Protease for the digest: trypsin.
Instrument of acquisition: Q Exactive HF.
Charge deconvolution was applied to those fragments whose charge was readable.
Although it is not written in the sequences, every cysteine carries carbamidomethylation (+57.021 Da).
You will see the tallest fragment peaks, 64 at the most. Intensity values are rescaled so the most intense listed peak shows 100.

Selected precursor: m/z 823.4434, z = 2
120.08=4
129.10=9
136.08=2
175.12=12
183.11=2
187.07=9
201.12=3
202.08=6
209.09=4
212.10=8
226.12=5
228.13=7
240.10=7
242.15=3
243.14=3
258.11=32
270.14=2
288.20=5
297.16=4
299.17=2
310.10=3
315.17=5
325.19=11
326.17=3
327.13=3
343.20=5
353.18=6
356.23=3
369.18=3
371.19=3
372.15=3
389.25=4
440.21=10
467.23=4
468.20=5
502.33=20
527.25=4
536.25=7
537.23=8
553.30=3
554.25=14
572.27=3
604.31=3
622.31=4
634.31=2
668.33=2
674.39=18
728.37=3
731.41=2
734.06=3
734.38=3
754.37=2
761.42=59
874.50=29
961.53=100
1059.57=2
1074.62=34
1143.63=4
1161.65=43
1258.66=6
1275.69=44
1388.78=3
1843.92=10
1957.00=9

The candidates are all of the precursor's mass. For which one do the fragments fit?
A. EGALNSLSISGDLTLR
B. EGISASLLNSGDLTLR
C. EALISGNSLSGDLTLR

Selected: A, EGALNSLSISGDLTLR.

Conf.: 0.99
Interpreted peaks:
| m/z | ion |
|---|---|
| 175.12 | y1 |
| 183.11 | SL-H2O internal |
| 187.07 | b2 |
| 201.12 | SL internal |
| 202.08 | NS internal |
| 228.13 | LN internal |
| 240.10 | b3-H2O |
| 242.15 | GAL internal |
| 258.11 | b3 |
| 288.20 | y2 |
| 297.16 | LNS-H2O internal |
| 299.17 | ALN internal |
| 315.17 | LNS internal |
| 343.20 | a4 |
| 353.18 | b4-H2O |
| 371.19 | b4 |
| 389.25 | y3 |
| 467.23 | b5-H2O |
| 502.33 | y4 |
| 572.27 | b6 |
| 674.39 | y6 |
| 754.37 | b8-H2O |
| 761.42 | y7 |
| 874.50 | y8 |
| 961.53 | y9 |
| 1074.62 | y10 |
| 1143.63 | y11-H2O |
| 1161.65 | y11 |
| 1258.66 | y12-NH3 |
| 1275.69 | y12 |
| 1388.78 | y13 |